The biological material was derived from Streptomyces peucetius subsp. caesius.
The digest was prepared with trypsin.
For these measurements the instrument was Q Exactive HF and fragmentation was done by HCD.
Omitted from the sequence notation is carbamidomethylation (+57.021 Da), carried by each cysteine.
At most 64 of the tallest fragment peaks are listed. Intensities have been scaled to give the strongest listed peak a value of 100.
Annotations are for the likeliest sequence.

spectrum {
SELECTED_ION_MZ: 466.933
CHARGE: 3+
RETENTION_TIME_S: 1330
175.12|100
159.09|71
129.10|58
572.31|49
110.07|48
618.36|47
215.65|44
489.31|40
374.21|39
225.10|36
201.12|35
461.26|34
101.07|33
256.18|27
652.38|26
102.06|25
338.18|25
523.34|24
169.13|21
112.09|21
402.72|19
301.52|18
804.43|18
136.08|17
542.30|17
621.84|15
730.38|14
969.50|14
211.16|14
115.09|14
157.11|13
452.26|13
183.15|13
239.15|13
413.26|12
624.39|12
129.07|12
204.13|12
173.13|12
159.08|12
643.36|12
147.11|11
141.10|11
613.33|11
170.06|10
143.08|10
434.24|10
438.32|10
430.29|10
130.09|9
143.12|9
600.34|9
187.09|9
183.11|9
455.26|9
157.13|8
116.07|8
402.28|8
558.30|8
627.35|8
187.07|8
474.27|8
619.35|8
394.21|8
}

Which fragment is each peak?
y1	175.12
y3	430.29
y3^2+	215.65
y6^2+	374.21
y10^2+	572.31
y11^2+	621.84
b2	256.18
b5	523.34
b6	652.38
b9	969.50
y1-H2O	157.11
y3-NH3	413.26
y4-NH3	542.30
y5-NH3	643.36
y6-NH3	730.38
y11-NH3^2+	613.33
b2-NH3	239.15
a6	624.39
prec-NH3^3+	461.26
Imm-E	102.06
Imm-R-NH3	112.09

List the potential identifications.
RVPLGESTEVRR
Confidence in the match: very high

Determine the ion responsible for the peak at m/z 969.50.
m/z: 969.50 | Ion: b9 | Description: the first 9 residues (RVPLGESTE), charge 1+

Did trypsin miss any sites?
2, located after R1 and R11.